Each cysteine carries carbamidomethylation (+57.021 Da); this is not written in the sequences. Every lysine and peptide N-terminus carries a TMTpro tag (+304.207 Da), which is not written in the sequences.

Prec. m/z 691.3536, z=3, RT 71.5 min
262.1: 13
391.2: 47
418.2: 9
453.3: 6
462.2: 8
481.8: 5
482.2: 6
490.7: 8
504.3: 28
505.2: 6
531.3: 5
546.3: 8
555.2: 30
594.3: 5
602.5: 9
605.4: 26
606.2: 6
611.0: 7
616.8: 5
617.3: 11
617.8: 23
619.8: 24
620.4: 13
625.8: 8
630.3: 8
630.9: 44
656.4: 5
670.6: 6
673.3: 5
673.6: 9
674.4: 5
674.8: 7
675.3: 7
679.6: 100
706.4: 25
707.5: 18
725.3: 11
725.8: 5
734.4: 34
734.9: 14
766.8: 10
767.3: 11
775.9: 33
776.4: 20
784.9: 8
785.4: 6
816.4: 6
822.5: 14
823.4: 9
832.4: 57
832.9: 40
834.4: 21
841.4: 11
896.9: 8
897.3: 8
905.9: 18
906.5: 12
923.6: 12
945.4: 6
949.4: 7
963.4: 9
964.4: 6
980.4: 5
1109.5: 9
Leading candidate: W[+3.9949]VIDTGEEQTTIESR
Chance of being right: 0.85
Modified residues: oxidation to kynurenine on W1
Theoretical neutral mass: 2071.0394 Da
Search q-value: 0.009
Source protein: Uncharacterized protein (KY5_5610, A0A291QGE9)
Residues the ladder does not order: W1-V2, I3-D4
Interpreted peaks:
- 679.6: a3
- 832.4: b12-18^2
- 391.2: y3
- 734.4: b10^2
- 775.9: b11-18^2
- 555.2: b7^2
- 504.3: y4
- 605.4: y5
- 706.4: y6
- 619.8: b8^2
- 834.4: y7
- 905.9: b13^2
- 822.5: b4
- 262.1: y2
- 923.6: b5
- 725.3: b10-18^2
- 841.4: b12^2
- 963.4: y8
- 1109.5: b7
- 823.4: b4 iso1
- 784.9: b11^2
- 490.7: b6^2
- 625.8: y11^2
- 611.0: b8-18^2
- 949.4: b14^2
- 606.2: y5 iso1
- 964.4: y8 iso1
- 505.2: y4 iso1
- 482.2: y8^2
- 674.4: y12-18^2
- 616.8: y11-18^2
- 980.4: b6
- 594.3: b2

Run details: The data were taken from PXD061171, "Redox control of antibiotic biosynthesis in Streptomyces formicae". Organism of origin: Streptomyces formicae. Experimental condition: material: whole-cell biomass; medium: SFM agar; time: 5 days growth. Protein cleavage by trypsin. These are CID spectra acquired on Orbitrap Eclipse. Expect fragment mass errors of up to 0.5 m/z.